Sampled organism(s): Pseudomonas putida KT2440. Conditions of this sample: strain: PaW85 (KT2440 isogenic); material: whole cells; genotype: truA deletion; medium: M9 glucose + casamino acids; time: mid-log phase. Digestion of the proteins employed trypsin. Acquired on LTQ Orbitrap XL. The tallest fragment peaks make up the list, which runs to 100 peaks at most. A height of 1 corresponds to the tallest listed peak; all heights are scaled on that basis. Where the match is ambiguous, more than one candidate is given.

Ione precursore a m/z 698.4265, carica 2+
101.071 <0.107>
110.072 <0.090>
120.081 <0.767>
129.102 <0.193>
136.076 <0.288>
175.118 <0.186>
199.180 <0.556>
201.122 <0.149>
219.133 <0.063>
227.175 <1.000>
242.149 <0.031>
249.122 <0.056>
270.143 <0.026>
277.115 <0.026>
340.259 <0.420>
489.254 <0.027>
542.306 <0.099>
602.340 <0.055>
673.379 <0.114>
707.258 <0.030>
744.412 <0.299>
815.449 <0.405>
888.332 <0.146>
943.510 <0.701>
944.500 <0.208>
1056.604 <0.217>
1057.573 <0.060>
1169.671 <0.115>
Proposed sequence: ILLIQAAALQWR [secure]
Modifications: none; Elemental formula: C66H110N18O15; Calculated mass: 1394.8398 Da; Error: -1.0 ppm; Explained intensity: 62%; Cleavages seen: 9 of 11; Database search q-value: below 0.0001; Organism: Pseudomonas putida; Precursor neutral mass: 1394.838 Da; Order not fixed by the main ion series: Q10-W11
Peaks accounted for: 101.07 is imm(Q), 175.12 is y1, 199.18 is a2, 227.18 is b2, 242.15 is internal IQ, 340.26 is b3, 489.25 is y3, 602.34 is y4, 673.38 is y5, 744.41 is y6, 815.45 is y7, 943.51 is y8, 1169.67 is y10